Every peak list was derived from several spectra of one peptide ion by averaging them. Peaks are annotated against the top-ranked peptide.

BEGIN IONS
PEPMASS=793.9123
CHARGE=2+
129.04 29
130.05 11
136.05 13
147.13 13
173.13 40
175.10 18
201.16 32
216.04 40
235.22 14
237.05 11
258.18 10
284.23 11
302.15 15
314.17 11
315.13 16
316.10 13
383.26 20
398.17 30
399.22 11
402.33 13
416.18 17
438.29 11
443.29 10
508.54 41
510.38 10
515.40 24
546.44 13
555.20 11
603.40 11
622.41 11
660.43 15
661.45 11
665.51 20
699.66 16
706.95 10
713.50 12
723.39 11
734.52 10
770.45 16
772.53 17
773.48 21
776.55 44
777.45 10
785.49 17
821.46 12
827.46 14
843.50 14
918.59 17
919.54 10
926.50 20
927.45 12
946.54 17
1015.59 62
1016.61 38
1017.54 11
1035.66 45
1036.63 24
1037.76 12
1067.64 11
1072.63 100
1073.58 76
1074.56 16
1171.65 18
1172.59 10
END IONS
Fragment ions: y1 = 147.13, y3 = 383.26, y4 = 546.44, y6 = 734.52, y7 = 821.46, y8 = 918.59, y9 = 1015.59, y9^2 = 508.54, y10 = 1072.63, y11 = 1171.65, b2 = 201.16, b3 = 302.15, b4 = 416.18, b5 = 515.40, b3-H2O = 284.23, b4-H2O = 398.17, a2 = 173.13, imm. Y = 136.05, y8+i = 919.54, y9+i = 1016.61, y10+i = 1073.58, y11+i = 1172.59
Assignment: TVTNVGPPSSTYHVK [99%]
PTMs: none | Chemical formula: C70H111N19O23 | Matched intensity: 48% | Bond coverage: 11 of 14 | Order taken from the database: T1-V2, S10-T11, H13-V14

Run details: The biological material was derived from Zea mays. These are HCD spectra. Low-resolution MS/MS; allow 0.5 m/z on fragment masses.